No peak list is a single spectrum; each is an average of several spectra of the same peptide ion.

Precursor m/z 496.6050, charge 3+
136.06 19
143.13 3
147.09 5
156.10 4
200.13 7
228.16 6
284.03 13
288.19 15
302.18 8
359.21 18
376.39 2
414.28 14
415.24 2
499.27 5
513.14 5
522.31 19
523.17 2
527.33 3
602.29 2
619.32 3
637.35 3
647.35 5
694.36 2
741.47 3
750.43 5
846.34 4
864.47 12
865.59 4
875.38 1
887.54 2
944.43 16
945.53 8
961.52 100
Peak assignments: y8 at 961.52, immonium Y at 136.06, y4 at 522.31, y3 at 359.21, y8-17 at 944.43, y2 at 288.19, y7 at 864.47, y8-17+i at 945.53, a4 at 499.27, y7+i at 865.59, b4 at 527.33, y5-17 at 619.32, y4+i at 523.17
Peptide: LIYHPDINYALR
Confidence in the match: very likely
Modified residues: none
Theoretical neutral mass: 1486.7932 Da
Intensity explained: 70%
Protein: Uncharacterized protein YhfK (yhfK, P45537)
Location: 9-20
Organism: Escherichia coli
Order not shown by the fragments: L1-H4, D6-N8, L11-R12

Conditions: Derived from Escherichia coli. Fragmented by HCD. Fragments were measured at unit resolution, so match them within 0.5 m/z.